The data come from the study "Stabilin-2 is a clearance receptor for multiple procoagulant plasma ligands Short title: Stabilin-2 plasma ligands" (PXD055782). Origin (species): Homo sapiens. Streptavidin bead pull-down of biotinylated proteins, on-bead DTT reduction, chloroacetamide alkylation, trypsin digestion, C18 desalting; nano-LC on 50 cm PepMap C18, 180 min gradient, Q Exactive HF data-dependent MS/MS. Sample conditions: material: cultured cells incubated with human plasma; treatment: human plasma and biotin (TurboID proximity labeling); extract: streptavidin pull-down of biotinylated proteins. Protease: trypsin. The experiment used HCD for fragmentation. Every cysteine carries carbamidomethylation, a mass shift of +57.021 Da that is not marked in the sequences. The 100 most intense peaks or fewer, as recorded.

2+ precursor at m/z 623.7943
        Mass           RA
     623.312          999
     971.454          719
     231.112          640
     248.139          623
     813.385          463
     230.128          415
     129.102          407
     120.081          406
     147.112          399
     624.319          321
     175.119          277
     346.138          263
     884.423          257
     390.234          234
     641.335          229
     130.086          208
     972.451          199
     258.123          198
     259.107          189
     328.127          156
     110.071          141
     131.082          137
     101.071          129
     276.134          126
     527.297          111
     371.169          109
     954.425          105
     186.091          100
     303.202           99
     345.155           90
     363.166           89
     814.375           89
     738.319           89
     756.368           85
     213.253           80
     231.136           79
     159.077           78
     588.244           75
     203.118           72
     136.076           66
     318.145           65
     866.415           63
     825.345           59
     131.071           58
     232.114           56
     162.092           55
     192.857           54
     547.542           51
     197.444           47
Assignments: a1 101.071 | imm(H) 110.071 | imm(F) 120.081 | y1-18 129.102 | y1-17 130.086 | internal SA-28 131.082 | y1 147.112 | internal SA 159.077 | a2 248.139 | b2-18 258.123 | b2-17 259.107 | b2 276.134 | y3 303.202 | b3-18 345.155 | b3-17 346.138 | b3 363.166 | y4 390.234 | y5 527.297 | b6-18 588.244 | y6 641.335 | y7 756.368 | y8 813.385 | y9-18 866.415 | y9 884.423 | y10-17 954.425 | y10 971.454 | y10 iso1 972.451
First choice: QFSAGDNHSGVK
Assignment confidence: very strong, 99%
Molecular formula: C52H79N17O19
Error: +0.2 ppm
Share of listed intensity explained: 61%
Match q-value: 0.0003
Order not fixed by the main ion series: Q1-F2, G10-V11